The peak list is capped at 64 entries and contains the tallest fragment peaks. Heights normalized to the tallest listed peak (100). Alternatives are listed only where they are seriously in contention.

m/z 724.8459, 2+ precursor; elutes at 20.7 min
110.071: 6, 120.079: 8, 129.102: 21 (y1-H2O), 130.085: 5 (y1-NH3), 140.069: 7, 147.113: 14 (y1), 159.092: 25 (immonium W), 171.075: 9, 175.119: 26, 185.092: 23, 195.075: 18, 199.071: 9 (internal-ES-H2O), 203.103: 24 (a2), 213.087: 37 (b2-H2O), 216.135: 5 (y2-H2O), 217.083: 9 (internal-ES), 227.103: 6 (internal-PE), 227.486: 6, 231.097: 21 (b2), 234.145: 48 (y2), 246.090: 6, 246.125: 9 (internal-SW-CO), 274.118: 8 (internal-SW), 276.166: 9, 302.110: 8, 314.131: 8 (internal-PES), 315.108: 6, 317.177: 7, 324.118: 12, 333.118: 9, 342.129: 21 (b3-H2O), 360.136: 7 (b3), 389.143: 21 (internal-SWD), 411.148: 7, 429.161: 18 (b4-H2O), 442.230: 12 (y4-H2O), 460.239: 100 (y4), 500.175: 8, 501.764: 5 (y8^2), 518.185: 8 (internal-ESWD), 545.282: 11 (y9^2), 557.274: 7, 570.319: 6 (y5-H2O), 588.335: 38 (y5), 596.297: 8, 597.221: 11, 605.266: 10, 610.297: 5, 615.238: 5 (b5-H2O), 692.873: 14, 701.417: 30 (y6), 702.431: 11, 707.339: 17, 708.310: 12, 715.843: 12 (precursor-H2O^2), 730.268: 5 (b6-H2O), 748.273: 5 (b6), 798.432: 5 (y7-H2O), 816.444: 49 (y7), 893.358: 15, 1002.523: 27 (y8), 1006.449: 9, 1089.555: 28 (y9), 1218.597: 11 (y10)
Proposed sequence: ETESWDIKPESK 99%
Modifications: none; Explained intensity: 70%; Bonds covered: 9 of 11; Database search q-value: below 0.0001; Measured neutral mass: 1447.677 Da

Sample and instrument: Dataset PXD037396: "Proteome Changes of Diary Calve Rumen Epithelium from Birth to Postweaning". Organism: Bos taurus. Sample conditions: strain: Holstein; material: rumen epithelium. Protease: trypsin. MS instrument: Q Exactive HF | fragmentation: HCD.